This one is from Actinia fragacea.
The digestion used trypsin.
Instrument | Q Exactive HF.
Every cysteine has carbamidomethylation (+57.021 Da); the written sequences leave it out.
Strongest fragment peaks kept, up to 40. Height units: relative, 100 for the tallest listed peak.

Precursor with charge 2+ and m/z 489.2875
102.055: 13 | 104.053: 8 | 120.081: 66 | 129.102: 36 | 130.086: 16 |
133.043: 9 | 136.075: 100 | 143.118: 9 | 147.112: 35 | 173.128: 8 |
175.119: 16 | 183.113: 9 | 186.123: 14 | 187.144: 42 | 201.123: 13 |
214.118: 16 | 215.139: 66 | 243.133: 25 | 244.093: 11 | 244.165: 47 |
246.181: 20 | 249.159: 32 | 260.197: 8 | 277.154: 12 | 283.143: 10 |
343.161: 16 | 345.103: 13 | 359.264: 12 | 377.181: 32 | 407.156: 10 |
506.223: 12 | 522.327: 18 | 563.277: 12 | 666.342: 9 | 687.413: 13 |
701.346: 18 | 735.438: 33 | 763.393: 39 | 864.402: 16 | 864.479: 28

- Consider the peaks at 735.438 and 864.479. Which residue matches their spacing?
  The residue matching the gap of 129.041 is glutamate (E), residue mass 129.043.

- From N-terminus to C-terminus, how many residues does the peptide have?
  Length: 8 residues.

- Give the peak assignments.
  y1 +K (147.112), y2 +V (246.181), y3 +I (359.264), y4 +Y (522.327), y6 +NV (735.438), y7 +E (864.479), b2 +IE (243.133), y1-H2O (129.102), y1-NH3 (130.086), a2 (215.139), ENV internal (343.161), NVY internal (377.181), ENVY internal (506.223), imm. E (102.055), imm. Y (136.075)

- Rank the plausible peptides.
  IENVYIVK
Confidence: firm
Other candidates: none found

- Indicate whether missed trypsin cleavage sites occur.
  Missed sites: 0.

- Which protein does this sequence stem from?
  Xaa-Pro aminopeptidase 1-like (LOC116292260, A0A6P8HRT1, Actinia tenebrosa), residues 536 to 543.